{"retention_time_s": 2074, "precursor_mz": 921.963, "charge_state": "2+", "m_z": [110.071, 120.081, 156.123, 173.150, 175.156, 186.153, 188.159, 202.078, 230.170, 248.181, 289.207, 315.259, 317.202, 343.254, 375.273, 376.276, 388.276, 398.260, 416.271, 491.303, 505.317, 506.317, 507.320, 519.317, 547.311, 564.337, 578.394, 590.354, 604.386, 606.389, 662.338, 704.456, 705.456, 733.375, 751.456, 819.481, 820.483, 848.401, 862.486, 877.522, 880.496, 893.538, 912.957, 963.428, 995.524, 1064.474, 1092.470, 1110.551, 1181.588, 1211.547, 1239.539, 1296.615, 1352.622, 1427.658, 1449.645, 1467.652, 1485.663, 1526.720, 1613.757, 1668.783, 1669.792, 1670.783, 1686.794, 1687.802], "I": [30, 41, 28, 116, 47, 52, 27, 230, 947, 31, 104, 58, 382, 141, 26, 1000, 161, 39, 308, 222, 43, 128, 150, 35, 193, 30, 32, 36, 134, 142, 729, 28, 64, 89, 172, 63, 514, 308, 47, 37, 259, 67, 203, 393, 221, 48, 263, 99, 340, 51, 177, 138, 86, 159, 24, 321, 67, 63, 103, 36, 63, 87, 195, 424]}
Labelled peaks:
- y1, 376.28
- y2, 491.30
- y3, 604.39
- y4, 751.46
- y5, 880.50
- y6, 995.52
- y7, 1110.55
- y8, 1181.59
- y9, 1296.62
- y10, 1427.66
- y11, 1526.72
- b1, 317.20
- b2, 416.27
- b3, 547.31
- b4, 662.34
- b5, 733.38
- b6, 848.40
- b7, 963.43
- b8, 1092.47
- b9, 1239.54
- b10, 1352.62
- b11, 1467.65
- y5-H2O, 862.49
- b2-H2O, 398.26
- b11-H2O, 1449.65
- a1, 289.21
- a2, 388.28
- a3, 519.32
- a8, 1064.47
- a9, 1211.55
- p-H2O^2+, 912.96
- Imm-F, 120.08
- cleaved tag, 230.17
Rank 1: [TMT6plex]-SVMDADDEFLDK[TMT6plex] [confident, 99%]
Calculated mass: 1841.9123 Da
Intensity explained: 71%
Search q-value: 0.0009
Precursor neutral mass: 1841.911 Da
Termini: one end was not made by the enzyme

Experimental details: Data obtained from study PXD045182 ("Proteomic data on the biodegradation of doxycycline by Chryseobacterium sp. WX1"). Sample from Chryseobacterium sp. P567. Conditions of this sample: strain: WX1; material: cells; time: 24 h; medium: doxycycline degradation medium. Protein digestion was performed with trypsin. Recorded with HCD fragmentation (instrument: Orbitrap Exploris 480).